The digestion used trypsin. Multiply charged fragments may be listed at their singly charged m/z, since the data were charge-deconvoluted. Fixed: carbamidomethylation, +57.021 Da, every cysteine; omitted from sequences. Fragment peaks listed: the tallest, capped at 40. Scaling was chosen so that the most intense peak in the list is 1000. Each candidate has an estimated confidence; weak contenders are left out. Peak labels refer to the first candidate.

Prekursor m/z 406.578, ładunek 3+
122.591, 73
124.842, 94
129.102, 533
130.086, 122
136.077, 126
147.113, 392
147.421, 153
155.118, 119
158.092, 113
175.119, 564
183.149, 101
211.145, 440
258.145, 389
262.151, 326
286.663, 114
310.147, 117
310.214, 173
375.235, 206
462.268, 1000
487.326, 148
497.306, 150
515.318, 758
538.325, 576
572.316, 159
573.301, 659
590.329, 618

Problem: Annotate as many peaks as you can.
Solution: 175.119 -> y1 +R, 262.151 -> y2 +S, 375.235 -> y3 +L, 462.268 -> y4 +S, 590.329 -> y5 +Q, 515.318 -> b5, 158.092 -> y1-NH3, 572.316 -> y5-H2O, 573.301 -> y5-NH3, 286.663 -> y5-H2O++, 497.306 -> b5-H2O, 487.326 -> a5

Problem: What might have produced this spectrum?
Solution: KITTALQSLSR
How sure: secure
Close rivals: none close

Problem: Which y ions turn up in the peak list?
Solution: y1, y2, y3, y4 and y5.

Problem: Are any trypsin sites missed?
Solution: n = 1; after K1.

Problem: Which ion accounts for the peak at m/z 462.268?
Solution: m/z 462.268 represents y4, namely the last 4 residues (SLSR), charge 1+.